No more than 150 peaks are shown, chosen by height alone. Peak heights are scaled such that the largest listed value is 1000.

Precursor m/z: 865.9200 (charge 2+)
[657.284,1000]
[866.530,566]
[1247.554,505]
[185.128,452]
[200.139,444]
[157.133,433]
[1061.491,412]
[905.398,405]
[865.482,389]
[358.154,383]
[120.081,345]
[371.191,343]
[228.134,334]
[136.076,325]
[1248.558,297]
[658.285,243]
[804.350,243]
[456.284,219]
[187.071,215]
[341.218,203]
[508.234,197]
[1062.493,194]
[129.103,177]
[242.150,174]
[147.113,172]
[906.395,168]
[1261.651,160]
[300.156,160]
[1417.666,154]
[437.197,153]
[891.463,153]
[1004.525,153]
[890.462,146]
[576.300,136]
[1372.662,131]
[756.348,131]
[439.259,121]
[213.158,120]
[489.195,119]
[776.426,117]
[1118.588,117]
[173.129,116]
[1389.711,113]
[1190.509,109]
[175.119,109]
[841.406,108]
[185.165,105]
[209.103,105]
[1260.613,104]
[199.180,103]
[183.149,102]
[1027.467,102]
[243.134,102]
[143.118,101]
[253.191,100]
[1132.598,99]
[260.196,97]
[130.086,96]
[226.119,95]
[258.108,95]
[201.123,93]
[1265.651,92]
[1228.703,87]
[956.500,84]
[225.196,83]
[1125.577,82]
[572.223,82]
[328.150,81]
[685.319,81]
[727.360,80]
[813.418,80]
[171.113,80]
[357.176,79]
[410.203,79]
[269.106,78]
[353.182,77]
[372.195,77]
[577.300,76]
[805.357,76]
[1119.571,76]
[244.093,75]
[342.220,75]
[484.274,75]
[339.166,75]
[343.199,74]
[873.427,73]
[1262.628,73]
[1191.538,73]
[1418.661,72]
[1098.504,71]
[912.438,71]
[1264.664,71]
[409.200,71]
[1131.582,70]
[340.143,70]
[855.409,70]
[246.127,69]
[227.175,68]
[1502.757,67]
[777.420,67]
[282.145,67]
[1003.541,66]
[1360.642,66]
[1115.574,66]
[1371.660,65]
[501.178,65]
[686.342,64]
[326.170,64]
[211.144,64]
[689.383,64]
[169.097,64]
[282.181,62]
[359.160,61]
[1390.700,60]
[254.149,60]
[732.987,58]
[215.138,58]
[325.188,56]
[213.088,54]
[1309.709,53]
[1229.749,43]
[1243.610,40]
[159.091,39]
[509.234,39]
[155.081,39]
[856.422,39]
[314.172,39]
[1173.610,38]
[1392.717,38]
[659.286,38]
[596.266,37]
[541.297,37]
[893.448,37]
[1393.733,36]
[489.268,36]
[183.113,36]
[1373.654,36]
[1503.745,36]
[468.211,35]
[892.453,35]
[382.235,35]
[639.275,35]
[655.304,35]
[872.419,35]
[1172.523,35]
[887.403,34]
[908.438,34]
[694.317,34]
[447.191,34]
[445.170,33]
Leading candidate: ALEGLGEGVTFPAMHAM
Estimated confidence: confident, 99%
Formula: C76H119N19O23S2
Calculated mass: 1729.8168 Da
Precursor error: +5.0 ppm
Intensity explained: 43%
Organism: Homo sapiens
Labelled peaks: 358.15 y3 | 489.20 y4 | 657.28 y6 | 804.35 y7 | 905.40 y8 | 1061.49 y10 | 1247.55 y12 | 1360.64 y13 | 1417.67 y14 | 185.13 b2 | 314.17 b3 | 371.19 b4 | 484.27 b5 | 541.30 b6 | 727.36 b8 | 340.14 y3-H2O | 1172.52 y11-H2O | 353.18 b4-H2O | 157.13 a2 | 343.20 a4 | 456.28 a5 | 228.13 internal GLG | 244.09 internal GEG | 282.15 internal LEG-H2O | 300.16 internal LEG | 357.18 internal EGLG | 437.20 internal PAMH | 508.23 internal PAMHA | 120.08 Imm-F | 359.16 y3 iso1 | 372.20 b4 iso1 | 509.23 internal PAMHA iso1 | 658.29 y6 iso1 | 659.29 y6 iso2 | 805.36 y7 iso1 | 906.40 y8 iso1 | 1062.49 y10 iso1 | 1248.56 y12 iso1 | 1418.66 y14 iso1

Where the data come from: The sample derives from Homo sapiens. Sample conditions: strain: OVISE; material: cultured cells; genotype: ARID1A mutant with tet-inducible wild-type ARID1A; treatment: vehicle (DMSO); time: 96 h; medium: RPMI 1640 with 10% fetal calf serum. Fragmentation mode: HCD.